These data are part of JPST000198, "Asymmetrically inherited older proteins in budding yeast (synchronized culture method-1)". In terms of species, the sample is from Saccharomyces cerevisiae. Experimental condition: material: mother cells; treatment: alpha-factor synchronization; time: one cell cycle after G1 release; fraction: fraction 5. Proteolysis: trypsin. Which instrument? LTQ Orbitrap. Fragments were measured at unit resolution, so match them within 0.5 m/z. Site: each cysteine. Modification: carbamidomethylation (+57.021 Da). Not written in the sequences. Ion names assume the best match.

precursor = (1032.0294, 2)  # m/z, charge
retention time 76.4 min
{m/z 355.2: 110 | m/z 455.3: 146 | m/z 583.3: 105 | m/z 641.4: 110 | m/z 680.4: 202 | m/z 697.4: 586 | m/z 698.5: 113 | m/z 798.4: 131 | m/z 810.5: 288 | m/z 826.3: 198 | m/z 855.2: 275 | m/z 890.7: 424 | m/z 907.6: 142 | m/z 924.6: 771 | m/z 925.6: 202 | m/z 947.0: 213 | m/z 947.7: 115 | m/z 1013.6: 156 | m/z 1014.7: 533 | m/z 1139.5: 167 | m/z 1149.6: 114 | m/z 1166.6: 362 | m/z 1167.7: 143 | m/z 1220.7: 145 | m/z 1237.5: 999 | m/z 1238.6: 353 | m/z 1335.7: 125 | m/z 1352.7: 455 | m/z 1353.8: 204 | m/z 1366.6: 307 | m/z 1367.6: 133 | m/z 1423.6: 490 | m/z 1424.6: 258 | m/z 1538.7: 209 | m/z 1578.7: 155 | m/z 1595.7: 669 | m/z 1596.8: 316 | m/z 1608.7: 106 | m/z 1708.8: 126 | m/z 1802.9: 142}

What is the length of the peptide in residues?
Length: 20 residues.

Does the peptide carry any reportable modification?
No, there is none to report.

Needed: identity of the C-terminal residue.
K = lysine.

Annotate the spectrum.
455.3 y4, 583.3 y5, 697.4 y6, 810.5 y7, 924.6 y8, 1166.6 y10, 1237.5 y11, 1352.7 y12, 1423.6 y13, 1538.7 y14, 1595.7 y15, 1708.8 y16, 855.2 y16^2, 890.7 y17^2, 947.0 y18^2, 355.2 b4, 826.3 b9, 1139.5 b12, 1366.6 b14, 1608.7 b16, 1802.9 b18, 680.4 y6-NH3, 1149.6 y10-NH3, 1220.7 y11-NH3, 1335.7 y12-NH3, 1578.7 y15-NH3, 798.4 a9 or y15^2, 698.5 y6 isotope, 925.6 y8 isotope, 1167.7 y10 isotope, 1238.6 y11 isotope, 1353.8 y12 isotope, 1367.6 b14 isotope, 1424.6 y13 isotope, 1596.8 y15 isotope

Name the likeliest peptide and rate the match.
AVIALGDADAELNINQGHNK
Match probability: 99%

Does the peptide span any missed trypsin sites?
No missed sites.